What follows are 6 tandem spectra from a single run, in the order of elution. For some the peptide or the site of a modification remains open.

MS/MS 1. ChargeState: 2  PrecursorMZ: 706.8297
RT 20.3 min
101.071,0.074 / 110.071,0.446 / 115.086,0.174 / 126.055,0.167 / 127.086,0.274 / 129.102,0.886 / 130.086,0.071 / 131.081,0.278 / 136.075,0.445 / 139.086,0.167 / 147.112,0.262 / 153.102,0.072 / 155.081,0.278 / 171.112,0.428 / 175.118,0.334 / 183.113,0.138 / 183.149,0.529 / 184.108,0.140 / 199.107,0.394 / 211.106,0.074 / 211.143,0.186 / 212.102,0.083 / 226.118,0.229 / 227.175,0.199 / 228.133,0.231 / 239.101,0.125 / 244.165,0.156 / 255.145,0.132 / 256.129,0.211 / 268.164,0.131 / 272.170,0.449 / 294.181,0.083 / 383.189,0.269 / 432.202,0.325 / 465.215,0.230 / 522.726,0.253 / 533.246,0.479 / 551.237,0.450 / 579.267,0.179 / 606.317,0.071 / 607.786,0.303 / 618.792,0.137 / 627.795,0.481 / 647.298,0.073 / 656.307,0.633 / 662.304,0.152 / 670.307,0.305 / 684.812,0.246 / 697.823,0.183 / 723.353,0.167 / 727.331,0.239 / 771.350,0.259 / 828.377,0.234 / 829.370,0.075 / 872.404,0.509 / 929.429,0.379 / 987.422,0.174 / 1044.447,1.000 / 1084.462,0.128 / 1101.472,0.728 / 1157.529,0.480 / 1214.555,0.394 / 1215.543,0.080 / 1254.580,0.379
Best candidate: TPLGDTTH[+57.0215]TC[+57.0215]PR
Estimated probability: 70%
Labelled peaks:
110.071 imm(H)
171.112 a_2+
175.118 y_1+
183.149 int PL-CO
199.107 b_2+
211.143 int PL
255.145 y_2-NH3+
268.164 int PLG
272.170 y_2+
294.181 b_3-H2O+
383.189 int PLGD
432.202 y_3+
465.215 y_7++
522.726 y_8++
533.246 y_4+
551.237 y_9++
607.786 y_10++
647.298 y_11-H2O++
656.307 y_11++
697.823 precursor-H2O++
727.331 y_5+
828.377 y_6+
929.429 y_7+
1044.447 y_8+
1084.462 y_9-NH3+
1101.472 y_9+
1214.555 y_10+

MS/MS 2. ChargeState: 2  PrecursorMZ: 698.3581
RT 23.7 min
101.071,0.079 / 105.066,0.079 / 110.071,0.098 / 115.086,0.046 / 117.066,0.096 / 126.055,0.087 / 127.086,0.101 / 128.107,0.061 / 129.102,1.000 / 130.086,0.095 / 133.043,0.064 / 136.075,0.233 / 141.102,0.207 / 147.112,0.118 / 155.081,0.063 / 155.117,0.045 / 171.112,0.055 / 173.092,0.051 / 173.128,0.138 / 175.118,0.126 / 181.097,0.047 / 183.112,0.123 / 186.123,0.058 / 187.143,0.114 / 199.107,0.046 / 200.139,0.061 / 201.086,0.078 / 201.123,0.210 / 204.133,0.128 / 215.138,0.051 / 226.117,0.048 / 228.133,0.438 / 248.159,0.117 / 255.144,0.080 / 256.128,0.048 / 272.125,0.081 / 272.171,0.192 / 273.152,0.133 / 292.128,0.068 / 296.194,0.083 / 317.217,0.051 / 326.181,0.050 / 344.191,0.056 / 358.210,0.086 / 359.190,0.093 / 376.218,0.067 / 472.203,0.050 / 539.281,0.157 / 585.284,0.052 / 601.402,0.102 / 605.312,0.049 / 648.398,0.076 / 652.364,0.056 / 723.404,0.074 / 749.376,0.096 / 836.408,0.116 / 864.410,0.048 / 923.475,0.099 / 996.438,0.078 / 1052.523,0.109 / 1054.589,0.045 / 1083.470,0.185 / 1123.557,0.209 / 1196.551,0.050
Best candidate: [+57.0215]-SKAEAEALYQTK
Estimated probability: 55%
Runners-up: SK[+57.0215]AEAEALYQTK [20%]
Positional isomers that this scan does not fully resolve.
Labelled peaks, taking the likeliest candidate:
101.071 imm(Q)
117.066 a_1+
129.102 y_1-H2O+
130.086 y_1-NH3+
136.075 imm(Y)
147.112 y_1+
248.159 y_2+
255.144 b_2-H2O+
256.128 b_2-NH3+
272.125 int AEA
273.152 b_2+
326.181 b_3-H2O+
344.191 b_3+
358.210 y_3-H2O+
359.190 y_3-NH3+
376.218 y_3+
539.281 y_4+
652.364 y_5+
723.404 y_6+
923.475 y_8+
1052.523 y_9+
1123.557 y_10+

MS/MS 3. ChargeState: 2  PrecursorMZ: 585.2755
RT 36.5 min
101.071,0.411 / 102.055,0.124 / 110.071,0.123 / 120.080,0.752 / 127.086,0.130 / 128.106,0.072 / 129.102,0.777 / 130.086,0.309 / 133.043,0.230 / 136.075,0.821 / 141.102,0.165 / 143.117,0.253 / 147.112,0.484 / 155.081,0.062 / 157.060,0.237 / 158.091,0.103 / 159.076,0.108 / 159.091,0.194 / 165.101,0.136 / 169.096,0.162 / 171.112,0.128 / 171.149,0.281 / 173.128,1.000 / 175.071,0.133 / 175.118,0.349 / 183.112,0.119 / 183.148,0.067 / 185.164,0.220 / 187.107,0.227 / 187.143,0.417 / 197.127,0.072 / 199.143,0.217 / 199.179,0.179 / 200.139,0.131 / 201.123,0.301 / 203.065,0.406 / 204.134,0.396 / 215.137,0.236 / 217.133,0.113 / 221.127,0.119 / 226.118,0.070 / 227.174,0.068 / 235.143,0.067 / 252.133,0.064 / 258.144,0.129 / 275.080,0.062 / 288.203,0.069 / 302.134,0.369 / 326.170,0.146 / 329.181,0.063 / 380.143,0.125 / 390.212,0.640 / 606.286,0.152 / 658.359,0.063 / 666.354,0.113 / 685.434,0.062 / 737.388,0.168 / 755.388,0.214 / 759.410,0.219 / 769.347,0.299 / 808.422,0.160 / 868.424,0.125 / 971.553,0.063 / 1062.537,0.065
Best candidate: SDVVYTDWK[+57.0215]
Estimated probability: 25%
Runners-up: SDVVYTD[+57.0215]WK [10%]
Positional isomers that this scan does not fully resolve.
Labelled peaks, taking the likeliest candidate:
136.075 imm(Y)
159.091 imm(W)
175.071 a_2+
187.107 y_1-NH3+
203.065 b_2+
204.134 y_1+
302.134 b_3+
380.143 int YTD
390.212 y_2+
606.286 y_4+
769.347 y_5+
868.424 y_6+

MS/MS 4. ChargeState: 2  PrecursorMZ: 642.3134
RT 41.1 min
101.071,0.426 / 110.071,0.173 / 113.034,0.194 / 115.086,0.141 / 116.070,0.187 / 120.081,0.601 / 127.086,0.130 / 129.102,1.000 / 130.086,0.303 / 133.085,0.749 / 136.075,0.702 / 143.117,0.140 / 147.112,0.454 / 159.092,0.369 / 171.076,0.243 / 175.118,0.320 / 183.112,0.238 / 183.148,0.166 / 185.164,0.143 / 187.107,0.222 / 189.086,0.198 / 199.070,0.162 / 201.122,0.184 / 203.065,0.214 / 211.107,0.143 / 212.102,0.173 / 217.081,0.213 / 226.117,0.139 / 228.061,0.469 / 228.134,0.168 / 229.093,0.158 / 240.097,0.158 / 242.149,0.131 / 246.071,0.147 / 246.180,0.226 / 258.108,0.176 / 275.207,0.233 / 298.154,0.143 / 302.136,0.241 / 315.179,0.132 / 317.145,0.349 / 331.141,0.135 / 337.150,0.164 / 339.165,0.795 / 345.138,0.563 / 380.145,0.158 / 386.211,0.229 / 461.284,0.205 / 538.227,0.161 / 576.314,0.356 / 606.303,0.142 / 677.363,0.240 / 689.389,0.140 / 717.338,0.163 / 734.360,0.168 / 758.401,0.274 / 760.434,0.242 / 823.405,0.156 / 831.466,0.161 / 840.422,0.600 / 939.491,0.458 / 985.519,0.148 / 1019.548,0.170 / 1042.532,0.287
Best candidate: [+43.0058]-SDVVYTDWKK
Estimated probability: 90%
Theoretical neutral mass: 1282.6194 Da
Precursor error: -5.5 ppm
Cleavages seen: 8 of 9
Organism: Homo sapiens
Labelled peaks:
129.102 y_1-H2O+
130.086 y_1-NH3+
136.075 imm(Y)
147.112 y_1+
159.092 imm(W)
228.061 b_2-H2O+
246.071 b_2+
275.207 y_2+
317.145 a_3+
345.138 b_3+
380.145 int YTD
461.284 y_3+
576.314 y_4+
677.363 y_5+
823.405 y_6-NH3+
840.422 y_6+
939.491 y_7+

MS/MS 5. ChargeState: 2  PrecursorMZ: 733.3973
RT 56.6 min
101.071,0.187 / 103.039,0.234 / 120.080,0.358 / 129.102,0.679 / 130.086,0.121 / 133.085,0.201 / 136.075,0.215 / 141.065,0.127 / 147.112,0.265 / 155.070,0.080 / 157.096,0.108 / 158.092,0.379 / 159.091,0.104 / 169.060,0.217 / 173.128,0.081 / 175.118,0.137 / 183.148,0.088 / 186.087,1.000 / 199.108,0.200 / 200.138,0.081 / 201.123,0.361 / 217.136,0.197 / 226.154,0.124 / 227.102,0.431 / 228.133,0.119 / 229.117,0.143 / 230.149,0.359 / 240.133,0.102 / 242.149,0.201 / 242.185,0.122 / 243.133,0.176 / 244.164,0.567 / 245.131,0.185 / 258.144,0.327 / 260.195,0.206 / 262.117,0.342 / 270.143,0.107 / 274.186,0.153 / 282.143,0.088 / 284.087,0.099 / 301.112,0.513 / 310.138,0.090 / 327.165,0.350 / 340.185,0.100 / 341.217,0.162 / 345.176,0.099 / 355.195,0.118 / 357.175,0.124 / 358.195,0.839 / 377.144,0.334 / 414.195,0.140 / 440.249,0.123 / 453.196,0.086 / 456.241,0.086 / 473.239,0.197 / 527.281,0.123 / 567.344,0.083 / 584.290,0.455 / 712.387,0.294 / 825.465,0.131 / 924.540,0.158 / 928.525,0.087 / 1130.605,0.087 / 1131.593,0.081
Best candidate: NADLQVLKPEPEL
Estimated probability: 99%
Theoretical neutral mass: 1464.7824 Da
Precursor error: -1.6 ppm
Cleavages seen: 8 of 12
Organism: Homo sapiens
Labelled peaks:
101.071 imm(Q)
158.092 a_2+
169.060 b_2-NH3+
186.087 b_2+
243.133 y_2-H2O+
284.087 b_3-NH3+
301.112 b_3+
340.185 y_3-H2O+
341.217 int LQV
355.195 int KPE
357.175 int DLQ
358.195 y_3+
414.195 b_4+
453.196 int PEPE
456.241 int DLQV
584.290 y_5+
712.387 y_6+
825.465 y_7+
924.540 y_8+

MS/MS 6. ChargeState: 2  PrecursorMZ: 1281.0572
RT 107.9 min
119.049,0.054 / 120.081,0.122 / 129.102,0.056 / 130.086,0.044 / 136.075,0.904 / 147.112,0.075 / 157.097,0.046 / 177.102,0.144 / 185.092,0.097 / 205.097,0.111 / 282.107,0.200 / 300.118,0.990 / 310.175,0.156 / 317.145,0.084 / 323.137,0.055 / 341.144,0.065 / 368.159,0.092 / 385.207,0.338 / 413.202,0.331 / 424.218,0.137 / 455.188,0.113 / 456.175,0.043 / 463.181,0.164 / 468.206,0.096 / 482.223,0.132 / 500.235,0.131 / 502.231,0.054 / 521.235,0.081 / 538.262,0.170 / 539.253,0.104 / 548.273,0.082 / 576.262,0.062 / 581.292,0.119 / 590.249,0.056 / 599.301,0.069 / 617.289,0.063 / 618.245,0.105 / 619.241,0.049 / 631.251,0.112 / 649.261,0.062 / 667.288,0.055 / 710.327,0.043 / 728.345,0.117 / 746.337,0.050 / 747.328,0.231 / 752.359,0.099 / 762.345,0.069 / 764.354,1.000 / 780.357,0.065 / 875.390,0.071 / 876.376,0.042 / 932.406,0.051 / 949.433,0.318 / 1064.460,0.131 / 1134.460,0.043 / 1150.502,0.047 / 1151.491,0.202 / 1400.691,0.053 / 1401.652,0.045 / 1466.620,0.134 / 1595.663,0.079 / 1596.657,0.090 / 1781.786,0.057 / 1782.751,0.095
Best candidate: GFYPSDISVEWESN[+0.9840]GQPENNYK
Estimated probability: 98%
Theoretical neutral mass: 2560.1030 Da
Precursor error: -1.2 ppm
Cleavages seen: 13 of 21
Organism: Homo sapiens
Labelled peaks:
120.081 imm(F)
129.102 y_1-H2O+
130.086 y_1-NH3+
136.075 imm(Y)
147.112 y_1+
157.097 int PS-CO
177.102 a_2+
185.092 int PS
205.097 b_2+
282.107 int PSD-H2O
300.118 int PSD
310.175 y_2+
341.144 int PEN
368.159 b_3+
413.202 int PSDI
424.218 y_3+
455.188 int PENN
463.181 int YPSD
500.235 int PSDIS
502.231 int SVEW
521.235 y_4-NH3+
538.262 y_4+
599.301 int PSDISV
649.261 b_6-H2O+
746.337 y_6-H2O+
747.328 y_6-NH3+
752.359 a_7+
762.345 b_7-H2O+
764.354 y_6+
780.357 b_7+
875.390 y_7-NH3+
932.406 y_8-NH3+
949.433 y_8+
1064.460 y_9+
1134.460 y_10-NH3+
1151.491 y_10+
1466.620 y_12+
1595.663 y_13+
1596.657 y_13+ 13C

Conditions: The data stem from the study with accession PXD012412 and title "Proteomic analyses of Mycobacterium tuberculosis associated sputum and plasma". The study covers Mycobacterium tuberculosis and Homo sapiens. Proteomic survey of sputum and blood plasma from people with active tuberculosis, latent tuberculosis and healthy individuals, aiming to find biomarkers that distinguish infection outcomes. Experimental condition: extract: FASP tryptic digest. Protein digestion was performed with trypsin. Instrument and fragmentation method: Q Exactive, HCD.